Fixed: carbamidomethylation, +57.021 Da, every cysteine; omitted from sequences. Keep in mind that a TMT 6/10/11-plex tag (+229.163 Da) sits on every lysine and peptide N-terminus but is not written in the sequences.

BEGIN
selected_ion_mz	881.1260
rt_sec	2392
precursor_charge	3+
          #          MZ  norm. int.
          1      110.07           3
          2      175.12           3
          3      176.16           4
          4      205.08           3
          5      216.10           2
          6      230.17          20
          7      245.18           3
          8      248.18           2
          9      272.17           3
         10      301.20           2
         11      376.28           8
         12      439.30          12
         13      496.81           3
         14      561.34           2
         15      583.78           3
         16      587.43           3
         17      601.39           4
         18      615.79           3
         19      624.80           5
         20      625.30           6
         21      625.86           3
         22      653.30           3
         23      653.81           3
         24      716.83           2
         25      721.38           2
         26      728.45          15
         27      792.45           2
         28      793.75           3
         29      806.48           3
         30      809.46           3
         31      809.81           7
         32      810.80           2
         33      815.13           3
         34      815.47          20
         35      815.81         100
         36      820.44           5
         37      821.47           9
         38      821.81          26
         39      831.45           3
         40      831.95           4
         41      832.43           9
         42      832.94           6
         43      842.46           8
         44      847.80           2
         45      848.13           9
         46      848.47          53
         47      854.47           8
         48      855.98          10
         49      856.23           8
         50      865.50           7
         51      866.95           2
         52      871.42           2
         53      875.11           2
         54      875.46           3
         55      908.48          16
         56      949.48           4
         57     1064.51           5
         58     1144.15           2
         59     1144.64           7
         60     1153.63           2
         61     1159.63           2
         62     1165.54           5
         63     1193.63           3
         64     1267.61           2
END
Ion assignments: 848.47: parent-H3PO4 3+ | 230.17: cleaved tag | 439.30: y_4 2+ | 376.28: y_1 | 587.43: b_1 | 875.46: parent-NH3 3+ | 496.81: y_5 2+ | 625.86: y_7 2+ | 561.34: y_6 2+ | 875.11: parent-H2O 3+
Sequences that fit:
  KVELS[Phospho]ES[Phospho]EEDKGSK (high)
Modified residues: phosphorylation on S5 and phosphorylation on S7
Chemical formula: C96[13C]16H191N21[15N]4O42P2
Theoretical neutral mass: 2640.3472 Da
Error: +3.4 ppm
Explained intensity: 22%
Cleavages seen: 6 of 13
From protein: Serine/arginine repetitive matrix protein 1 (Srrm1, Q52KI8)
Protein's organism: Mus musculus
Neutral mass: 2640.356 Da
Order not shown by the fragments: V2-S7, K11-S13

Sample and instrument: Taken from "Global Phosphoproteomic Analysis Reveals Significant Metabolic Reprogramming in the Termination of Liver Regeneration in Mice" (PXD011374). In terms of species, the sample is from Mus musculus. Sample conditions: material: liver; extract: phosphopeptides (IMAC enrichment). Digest: trypsin. Recorded with HCD fragmentation (instrument: Q Exactive Plus).